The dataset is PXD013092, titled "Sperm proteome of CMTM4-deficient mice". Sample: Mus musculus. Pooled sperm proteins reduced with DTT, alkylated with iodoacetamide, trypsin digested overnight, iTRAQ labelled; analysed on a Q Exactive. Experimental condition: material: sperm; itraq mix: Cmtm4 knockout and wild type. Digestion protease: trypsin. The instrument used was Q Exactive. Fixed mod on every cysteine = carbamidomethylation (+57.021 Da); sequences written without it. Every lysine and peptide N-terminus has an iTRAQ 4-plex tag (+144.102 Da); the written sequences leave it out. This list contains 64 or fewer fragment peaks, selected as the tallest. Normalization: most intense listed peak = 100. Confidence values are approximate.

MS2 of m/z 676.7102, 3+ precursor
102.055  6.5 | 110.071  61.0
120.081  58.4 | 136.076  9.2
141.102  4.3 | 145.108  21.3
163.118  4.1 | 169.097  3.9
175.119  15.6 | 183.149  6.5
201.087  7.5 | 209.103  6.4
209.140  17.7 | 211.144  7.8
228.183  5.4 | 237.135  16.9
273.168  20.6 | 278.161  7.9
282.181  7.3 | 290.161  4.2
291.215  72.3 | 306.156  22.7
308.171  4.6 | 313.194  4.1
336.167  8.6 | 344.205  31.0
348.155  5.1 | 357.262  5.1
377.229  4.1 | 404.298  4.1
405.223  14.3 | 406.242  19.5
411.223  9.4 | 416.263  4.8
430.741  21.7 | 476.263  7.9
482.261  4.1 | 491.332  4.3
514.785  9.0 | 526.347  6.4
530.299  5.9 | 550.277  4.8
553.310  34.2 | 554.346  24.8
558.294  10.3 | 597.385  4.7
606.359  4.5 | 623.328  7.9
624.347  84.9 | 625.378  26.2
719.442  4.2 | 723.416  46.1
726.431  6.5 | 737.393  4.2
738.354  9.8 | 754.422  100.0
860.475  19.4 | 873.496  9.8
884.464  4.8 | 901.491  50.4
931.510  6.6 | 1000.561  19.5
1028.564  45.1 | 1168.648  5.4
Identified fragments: y1 at 291.215, y2 at 406.242, y3 at 553.310, y4 at 624.347, y5 at 723.416, y6 at 860.475, y6++ at 430.741, y7 at 931.510, y8 at 1028.564, y8++ at 514.785, b1 at 273.168, b2 at 344.205, b4 at 554.346, b5 at 625.378, b6 at 754.422, b7 at 901.491, b8 at 1000.561, b10 at 1168.648, b6-NH3 at 737.393, b7-NH3 at 884.464, a4 at 526.347, a5 at 597.385, a6 at 726.431, a7 at 873.496, AP-CO internal at 141.102, AP internal at 169.097, PL-CO internal at 183.149, AE internal at 201.087, AH internal at 209.103, HV-CO internal at 209.140, PL internal at 211.144, HV internal at 237.135, APL internal at 282.181, PAH internal at 306.156, AHV internal at 308.171, AEF internal at 348.155, VPAH internal at 405.223, PLAE internal at 411.223, PAHVA internal at 476.263, PLAEF internal at 558.294, PAHVAF internal at 623.328, imm. E at 102.055, imm. H at 110.071, imm. F at 120.081, tag ion at 145.108
Rank 1: QAPLAEFVPAHVAFDK (firm)
Modifications: only the fixed ones
Molecular formula: C90[13C]6H146N22[15N]2O24
Monoisotopic mass: 2027.1084 Da
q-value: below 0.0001
Protein's organism: Mus musculus